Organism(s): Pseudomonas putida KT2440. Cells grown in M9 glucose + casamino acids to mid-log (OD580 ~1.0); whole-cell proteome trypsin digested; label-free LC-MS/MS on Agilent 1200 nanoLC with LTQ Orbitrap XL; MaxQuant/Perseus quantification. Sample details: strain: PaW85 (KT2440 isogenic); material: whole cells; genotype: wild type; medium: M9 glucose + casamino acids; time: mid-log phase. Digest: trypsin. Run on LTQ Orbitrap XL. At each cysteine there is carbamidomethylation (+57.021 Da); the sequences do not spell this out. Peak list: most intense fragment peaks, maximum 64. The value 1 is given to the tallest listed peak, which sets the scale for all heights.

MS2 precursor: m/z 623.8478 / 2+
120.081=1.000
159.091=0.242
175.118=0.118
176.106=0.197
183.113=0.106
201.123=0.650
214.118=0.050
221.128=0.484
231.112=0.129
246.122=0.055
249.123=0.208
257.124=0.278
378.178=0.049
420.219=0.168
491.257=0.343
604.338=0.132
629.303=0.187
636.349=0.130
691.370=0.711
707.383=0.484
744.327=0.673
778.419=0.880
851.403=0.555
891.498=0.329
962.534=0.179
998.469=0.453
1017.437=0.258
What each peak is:
| m/z | ion |
|---|---|
| 175.118 | y1+ |
| 636.349 | y5+ |
| 707.383 | y6+ |
| 778.419 | y7+ |
| 891.498 | y8+ |
| 962.534 | y9+ |
| 214.118 | b3+ |
| 257.124 | internal-GGAA |
| 120.081 | F immonium |
Suggested sequence: VGGAALAAFSQVR
Conf.: 99%
Other possibilities: none close
Modified residues: none
Molecular formula: C55H91N17O16
Precursor mass error: -1.5 ppm
Intensity explained: 38%
Bond coverage: 7 of 12
Measured neutral mass: 1245.681 Da
Residues the ladder does not order: V1-G3, F9-V12
Another precursor seems to contribute: FTFCSLASTGR, charge 2, m/z 623.80; its peaks: b2+ 249.123, y4+ 420.219, y5+ 491.257, y6+ 604.338, y7+ 691.370, y8+ 851.403, y9+ 998.469